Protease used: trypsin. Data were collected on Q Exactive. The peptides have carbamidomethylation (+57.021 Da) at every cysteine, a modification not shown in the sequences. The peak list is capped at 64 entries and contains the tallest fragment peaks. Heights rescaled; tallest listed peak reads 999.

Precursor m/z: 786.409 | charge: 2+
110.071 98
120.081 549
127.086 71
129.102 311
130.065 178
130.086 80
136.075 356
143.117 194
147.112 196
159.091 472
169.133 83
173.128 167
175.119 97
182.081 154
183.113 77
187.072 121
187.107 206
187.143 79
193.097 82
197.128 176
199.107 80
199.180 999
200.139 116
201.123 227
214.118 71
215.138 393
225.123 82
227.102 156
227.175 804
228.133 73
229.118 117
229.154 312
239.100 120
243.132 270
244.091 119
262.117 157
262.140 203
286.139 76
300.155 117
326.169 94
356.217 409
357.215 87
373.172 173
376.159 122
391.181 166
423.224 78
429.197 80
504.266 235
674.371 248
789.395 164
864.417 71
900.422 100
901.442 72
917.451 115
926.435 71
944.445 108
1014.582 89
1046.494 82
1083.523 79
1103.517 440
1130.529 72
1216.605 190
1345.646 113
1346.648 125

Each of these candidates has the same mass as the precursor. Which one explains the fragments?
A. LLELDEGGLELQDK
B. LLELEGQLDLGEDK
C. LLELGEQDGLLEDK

The peptide is LLELGEQDGLLEDK (C). Compare the matched b and y ions: 7 for A, 10 for B and 13 for C.

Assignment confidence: very strong
Labelled peaks: 129.102 is y1-H2O+ | 130.086 is y1-NH3+ | 147.112 is y1+ | 199.180 is a2+ | 227.175 is b2+ | 262.140 is y2+ | 286.139 is int. DGL | 300.155 is int. ELG | 356.217 is b3+ | 373.172 is y3-H2O+ | 391.181 is y3+ | 429.197 is int. ELGE | 504.266 is y4+ | 674.371 is y6+ | 789.395 is y7+ | 900.422 is y8-NH3+ | 917.451 is y8+ | 1046.494 is y9+ | 1103.517 is y10+ | 1216.605 is y11+ | 1345.646 is y12+ | 1346.648 is y12+ 13C